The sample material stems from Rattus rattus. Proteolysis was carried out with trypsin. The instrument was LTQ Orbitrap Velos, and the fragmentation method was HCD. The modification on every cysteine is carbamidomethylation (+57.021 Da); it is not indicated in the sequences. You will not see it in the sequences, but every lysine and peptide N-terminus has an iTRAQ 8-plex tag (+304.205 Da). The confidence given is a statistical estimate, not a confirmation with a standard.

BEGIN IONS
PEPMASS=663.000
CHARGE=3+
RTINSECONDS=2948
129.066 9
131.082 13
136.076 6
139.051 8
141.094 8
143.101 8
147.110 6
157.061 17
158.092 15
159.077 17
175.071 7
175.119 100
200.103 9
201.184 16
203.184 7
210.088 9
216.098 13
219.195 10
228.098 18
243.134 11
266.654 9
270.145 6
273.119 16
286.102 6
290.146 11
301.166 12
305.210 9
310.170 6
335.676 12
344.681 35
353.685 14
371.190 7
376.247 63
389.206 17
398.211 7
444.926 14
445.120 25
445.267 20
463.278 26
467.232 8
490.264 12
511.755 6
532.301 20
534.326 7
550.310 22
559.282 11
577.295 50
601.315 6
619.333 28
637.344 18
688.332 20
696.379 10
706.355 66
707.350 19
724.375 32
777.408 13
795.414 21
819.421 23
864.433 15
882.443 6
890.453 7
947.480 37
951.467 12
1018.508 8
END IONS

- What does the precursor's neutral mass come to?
  It is 1985.978 Da, since (m/z − 1.00728) × 3 gives that value.

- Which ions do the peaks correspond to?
  y1 +R at 175.12, y2 +D at 290.15, y4 +SL at 490.26, y5 +S at 577.30, y7 +LE at 819.42, y8 +A at 890.45, y9 +G at 947.48, y10 +A at 1018.51, b1 +A at 376.25, b2 +S at 463.28, b3 +S at 550.31, b4 +S at 637.34, b5 +S at 724.38, b6 +A at 795.41, b7 +S at 882.44, y1-NH3 at 158.09, y2-NH3 at 273.12, y5-H2O at 559.28, y6-H2O at 688.33, b2-H2O at 445.27, b3-H2O at 532.30, b4-H2O at 619.33, b6-H2O at 777.41, b7-H2O at 864.43, b8-H2O at 951.47, a5 at 696.38, int. AG at 129.07, int. SA-CO at 131.08, int. SS-H2O at 157.06, int. SA at 159.08, int. SS at 175.07, int. AGA at 200.10, int. SAG at 216.10, int. LE at 243.13, int. GALE at 371.19, intact tag at 305.21

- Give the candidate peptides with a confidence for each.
  ASSSSASSAGALESSLDR, confident

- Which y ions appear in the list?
  y1, y2, y4, y5, y7, y8, y9 and y10.